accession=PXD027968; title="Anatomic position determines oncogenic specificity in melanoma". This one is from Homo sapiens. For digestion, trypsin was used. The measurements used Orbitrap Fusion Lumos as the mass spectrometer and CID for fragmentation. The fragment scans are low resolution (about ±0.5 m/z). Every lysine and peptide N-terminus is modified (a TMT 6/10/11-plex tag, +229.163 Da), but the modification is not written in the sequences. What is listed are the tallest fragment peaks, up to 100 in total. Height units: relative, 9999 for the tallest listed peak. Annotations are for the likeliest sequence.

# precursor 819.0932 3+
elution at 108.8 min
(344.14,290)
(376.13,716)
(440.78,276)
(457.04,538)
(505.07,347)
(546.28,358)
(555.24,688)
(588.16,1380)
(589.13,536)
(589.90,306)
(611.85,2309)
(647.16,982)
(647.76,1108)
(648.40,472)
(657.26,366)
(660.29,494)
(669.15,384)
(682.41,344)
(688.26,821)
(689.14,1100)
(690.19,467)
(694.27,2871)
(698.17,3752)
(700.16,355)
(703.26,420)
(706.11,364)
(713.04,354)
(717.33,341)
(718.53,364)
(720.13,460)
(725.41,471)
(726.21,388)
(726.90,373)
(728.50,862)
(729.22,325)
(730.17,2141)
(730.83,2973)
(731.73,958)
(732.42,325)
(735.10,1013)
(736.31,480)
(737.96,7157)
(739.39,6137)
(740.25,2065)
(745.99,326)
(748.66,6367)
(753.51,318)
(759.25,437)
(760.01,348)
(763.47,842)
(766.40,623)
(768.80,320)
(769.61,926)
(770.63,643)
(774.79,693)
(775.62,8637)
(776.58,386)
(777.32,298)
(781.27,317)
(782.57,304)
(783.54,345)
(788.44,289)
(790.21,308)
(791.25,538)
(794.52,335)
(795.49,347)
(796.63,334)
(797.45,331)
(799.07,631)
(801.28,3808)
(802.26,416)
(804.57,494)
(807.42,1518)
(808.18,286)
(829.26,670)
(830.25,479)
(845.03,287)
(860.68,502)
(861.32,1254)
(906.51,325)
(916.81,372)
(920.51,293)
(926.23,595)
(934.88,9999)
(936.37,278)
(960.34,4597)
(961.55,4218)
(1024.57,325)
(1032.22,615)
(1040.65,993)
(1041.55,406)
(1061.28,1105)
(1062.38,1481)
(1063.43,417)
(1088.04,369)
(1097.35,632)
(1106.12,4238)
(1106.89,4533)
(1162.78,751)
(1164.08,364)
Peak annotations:
376.13: y3
588.16: y5
589.13: y5 iso1
611.85: b9²⁺
647.76: b10²⁺
689.14: b11-H2O²⁺ or b11-NH3²⁺
698.17: b11²⁺
735.10: y6
739.39: b12-H2O²⁺
748.66: b12²⁺
781.27: b5
861.32: b14²⁺
934.88: b15²⁺
960.34: y8
1040.65: b17²⁺
1061.28: y9
1106.12: b18²⁺
Putative IDs:
1. GHNGWVTQIATTPQFPDMIL | 99%
PTMs: only the fixed ones | Chemical formula: C109[13C]4H172N27[15N]O31S | Theoretical neutral mass: 2454.2569 Da | Mass error: +0.4 ppm | Matched intensity: 39% | Bonds covered: 9 of 19 | Protein match: Small ribosomal subunit protein RACK1 (RACK1, P63244) | Measured neutral mass: 2454.258 Da | Termini: one end was not made by the enzyme